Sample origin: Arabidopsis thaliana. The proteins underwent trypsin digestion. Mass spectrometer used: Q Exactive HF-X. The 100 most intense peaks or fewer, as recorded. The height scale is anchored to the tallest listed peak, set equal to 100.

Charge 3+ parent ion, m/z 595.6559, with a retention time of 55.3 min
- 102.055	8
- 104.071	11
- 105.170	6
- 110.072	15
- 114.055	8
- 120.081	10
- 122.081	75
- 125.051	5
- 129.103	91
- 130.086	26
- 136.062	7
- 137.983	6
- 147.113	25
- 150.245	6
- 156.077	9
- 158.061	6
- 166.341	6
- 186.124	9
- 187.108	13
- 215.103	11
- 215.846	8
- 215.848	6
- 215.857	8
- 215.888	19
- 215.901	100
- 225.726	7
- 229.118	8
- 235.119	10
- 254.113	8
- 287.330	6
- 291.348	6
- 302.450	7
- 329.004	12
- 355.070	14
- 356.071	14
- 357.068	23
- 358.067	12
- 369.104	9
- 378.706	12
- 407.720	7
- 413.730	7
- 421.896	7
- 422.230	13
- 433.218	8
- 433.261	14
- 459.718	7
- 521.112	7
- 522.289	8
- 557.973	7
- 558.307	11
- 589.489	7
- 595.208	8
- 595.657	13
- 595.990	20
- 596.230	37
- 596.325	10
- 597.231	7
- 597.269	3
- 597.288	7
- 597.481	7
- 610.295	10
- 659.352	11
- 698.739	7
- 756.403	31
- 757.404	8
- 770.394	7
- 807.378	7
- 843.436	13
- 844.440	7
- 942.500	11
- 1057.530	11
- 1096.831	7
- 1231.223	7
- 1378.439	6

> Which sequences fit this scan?
[Acetyl]-ATGKTVKDVSPHEFVK
Chance of being right: 99%
Close rivals: none in contention

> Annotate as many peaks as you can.
y1 at 147.11, y4 at 522.29, y5 at 659.35, y6 at 756.40, y6++ at 378.71, y7 at 843.44, y8 at 942.50, y9 at 1057.53, y15+++ at 557.97, b1 at 114.06, b2 at 215.10, b8++ at 422.23, b14++ at 770.39, y1-H2O at 129.10, y1-NH3 at 130.09, b3-H2O at 254.11, a2 at 187.11, parent+++ at 595.66, int(PHEFV) at 610.30, imm E at 102.06, imm H at 110.07, imm F at 120.08, y15+++ isotope at 558.31, parent+++ isotope at 595.99, parent+++ 2nd isotope at 596.33, y6 isotope at 757.40, y7 isotope at 844.44